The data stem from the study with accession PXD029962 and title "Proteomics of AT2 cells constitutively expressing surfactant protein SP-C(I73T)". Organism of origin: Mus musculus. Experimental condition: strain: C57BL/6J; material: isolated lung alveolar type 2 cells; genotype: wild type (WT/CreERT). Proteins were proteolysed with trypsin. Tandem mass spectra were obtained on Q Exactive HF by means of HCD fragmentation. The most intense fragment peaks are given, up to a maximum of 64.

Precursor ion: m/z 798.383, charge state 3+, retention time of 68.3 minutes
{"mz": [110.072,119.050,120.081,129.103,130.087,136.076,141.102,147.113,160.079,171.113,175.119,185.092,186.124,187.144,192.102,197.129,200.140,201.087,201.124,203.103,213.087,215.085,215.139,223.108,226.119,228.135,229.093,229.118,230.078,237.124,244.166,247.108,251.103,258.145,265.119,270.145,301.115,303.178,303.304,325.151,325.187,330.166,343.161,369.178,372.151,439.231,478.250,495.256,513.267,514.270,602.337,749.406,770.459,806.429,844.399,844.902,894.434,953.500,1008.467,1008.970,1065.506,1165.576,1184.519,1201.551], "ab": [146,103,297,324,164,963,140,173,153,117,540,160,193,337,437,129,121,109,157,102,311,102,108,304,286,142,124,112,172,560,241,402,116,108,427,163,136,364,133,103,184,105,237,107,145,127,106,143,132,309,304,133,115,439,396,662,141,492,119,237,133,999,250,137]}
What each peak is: 175.119 y1, 303.178 y2, 1201.551 y9, 844.399 y14++, 1008.467 y17++, 265.119 b2, 1184.519 y9-NH3, 247.108 b2-H2O, 237.124 a2, 330.166 internal-TID, 343.161 internal-IDN, 136.076 imm(Y), 844.902 y14++ isotope, 1008.970 y17++ isotope
Suggested sequence: YTIDNVSSLAQPEEEEREQR (prob. 90%)
Modifications: none
Calculated mass: 2392.1143 Da
Matched intensity: 35%
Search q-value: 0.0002